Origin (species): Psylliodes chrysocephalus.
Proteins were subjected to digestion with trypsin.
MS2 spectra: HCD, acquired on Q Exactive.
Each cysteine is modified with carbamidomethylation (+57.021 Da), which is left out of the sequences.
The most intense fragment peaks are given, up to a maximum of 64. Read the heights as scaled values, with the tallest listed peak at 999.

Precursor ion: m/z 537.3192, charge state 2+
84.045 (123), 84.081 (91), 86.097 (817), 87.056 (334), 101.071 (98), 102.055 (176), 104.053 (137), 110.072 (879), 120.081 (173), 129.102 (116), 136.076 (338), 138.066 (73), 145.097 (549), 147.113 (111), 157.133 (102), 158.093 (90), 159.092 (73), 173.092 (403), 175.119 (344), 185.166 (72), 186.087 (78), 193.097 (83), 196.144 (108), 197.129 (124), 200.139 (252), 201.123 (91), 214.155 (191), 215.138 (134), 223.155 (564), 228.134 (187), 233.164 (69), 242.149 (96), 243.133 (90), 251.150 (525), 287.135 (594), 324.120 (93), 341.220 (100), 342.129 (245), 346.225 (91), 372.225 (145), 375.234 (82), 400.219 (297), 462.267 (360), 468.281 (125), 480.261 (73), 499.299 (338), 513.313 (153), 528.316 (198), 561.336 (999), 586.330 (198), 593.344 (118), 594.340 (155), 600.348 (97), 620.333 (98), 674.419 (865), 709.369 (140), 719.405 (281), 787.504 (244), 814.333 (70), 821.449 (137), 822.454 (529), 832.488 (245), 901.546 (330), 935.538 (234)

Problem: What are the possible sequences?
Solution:
  QIIGSISISR	98%

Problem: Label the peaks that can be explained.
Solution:
  84.045 Imm-Q-NH3
  86.097 Imm-L/I
  101.071 a1
  158.093 y1-NH3
  175.119 y1
  214.155 a2
  242.149 b2
  375.234 y3
  462.267 y4
  528.316 precursor-H2O++
  719.405 y7
  832.488 y8

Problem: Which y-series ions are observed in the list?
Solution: y1, y3, y4, y7 and y8.

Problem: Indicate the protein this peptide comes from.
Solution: Tr-type G domain-containing protein (PSYICH_LOCUS13015, A0A9P0DA96), residues 81 to 90.

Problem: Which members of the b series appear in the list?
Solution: b2.

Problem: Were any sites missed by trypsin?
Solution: No.